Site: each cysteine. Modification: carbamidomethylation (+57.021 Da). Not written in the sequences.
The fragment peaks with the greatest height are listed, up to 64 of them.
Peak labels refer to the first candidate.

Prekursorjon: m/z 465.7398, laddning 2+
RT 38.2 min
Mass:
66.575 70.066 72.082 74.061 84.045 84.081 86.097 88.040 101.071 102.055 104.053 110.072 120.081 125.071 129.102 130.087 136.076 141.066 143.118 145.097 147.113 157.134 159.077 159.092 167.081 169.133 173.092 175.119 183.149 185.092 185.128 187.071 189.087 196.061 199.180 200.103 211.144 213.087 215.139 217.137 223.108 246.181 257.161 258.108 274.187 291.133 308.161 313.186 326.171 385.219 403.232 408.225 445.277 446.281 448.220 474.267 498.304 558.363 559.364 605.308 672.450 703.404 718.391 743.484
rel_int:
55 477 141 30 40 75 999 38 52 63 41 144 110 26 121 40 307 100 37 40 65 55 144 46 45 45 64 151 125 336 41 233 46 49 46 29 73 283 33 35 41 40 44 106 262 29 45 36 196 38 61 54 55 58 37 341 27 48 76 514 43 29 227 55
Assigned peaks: imm. P = 70.07; imm. V = 72.08; imm. E-H2O = 84.05; imm. L/I = 86.10; a1 = 88.04; imm. E = 102.06; imm. M = 104.05; y1 = 175.12; int(PL-CO) = 183.15; a2 = 185.09; int(PL) = 211.14; b2 = 213.09; y2-NH3 = 257.16; y2 = 274.19; b3-H2O = 308.16; b3 = 326.17; y3-H2O = 385.22; y3 = 403.23; y7^2+ = 408.23; y4 = 474.27; y5 = 605.31; y6 = 718.39
Ranked matches:
1) DPLMAEVR | 0.99
PTMs: none
Monoisotopic mass: 929.4641 Da
Share of listed intensity explained: 62%
Bond coverage: 7 of 7
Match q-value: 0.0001
Protein's organism: Myxococcus xanthus
Measured neutral mass: 929.465 Da
Order not fixed by the main ion series: none

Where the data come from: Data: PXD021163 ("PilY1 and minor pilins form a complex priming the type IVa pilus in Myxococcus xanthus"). The sample comes from Myxococcus xanthus DK 1622. Recorded for this sample: strain: DK1622 derivative. The proteins underwent trypsin digestion. Analysis was carried out on Q Exactive.